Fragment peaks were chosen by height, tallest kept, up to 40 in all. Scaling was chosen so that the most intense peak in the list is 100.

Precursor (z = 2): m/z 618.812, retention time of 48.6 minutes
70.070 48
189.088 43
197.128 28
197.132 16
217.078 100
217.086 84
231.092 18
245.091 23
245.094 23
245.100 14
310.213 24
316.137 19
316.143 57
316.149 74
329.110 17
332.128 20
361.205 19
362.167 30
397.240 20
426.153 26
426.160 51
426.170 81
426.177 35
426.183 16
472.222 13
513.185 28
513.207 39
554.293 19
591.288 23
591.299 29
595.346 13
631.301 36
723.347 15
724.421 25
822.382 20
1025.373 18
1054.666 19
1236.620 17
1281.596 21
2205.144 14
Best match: SEVVPVISPM(ox)Y
Probability correct: 0.90
Lower-ranked matches: none
Mods: oxidation on M10; Calculated mass: 1235.6108 Da; Backbone bonds with an ion: 4 of 10; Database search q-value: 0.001; Precursor neutral mass: 1235.609 Da; Order not fixed by the main ion series: S1-E2, V4-I7, P9-Y11
Ion assignments: y3 +PM(ox)Y = 426.170, y4 +S = 513.207, b2 +SE = 217.078, b3 +V = 316.149, b7 = 724.421, y3-CH4SO = 362.167, a2 = 189.088, prec = 1236.620, int(PVI) = 310.213, int(SPM(ox)) = 332.128, int(PVIS) = 397.240

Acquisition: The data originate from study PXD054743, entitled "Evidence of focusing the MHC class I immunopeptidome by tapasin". The sample was obtained from Homo sapiens. Experimental condition: strain: LCL 721.220; material: B-lymphoblast cell line; genotype: HLA-B*44:02 with tapasin; extract: MHC class I immunoaffinity purified peptides, acid eluted; fraction: 3. Protease treatment was omitted before the peptides were measured. Recorded on TripleTOF 5600.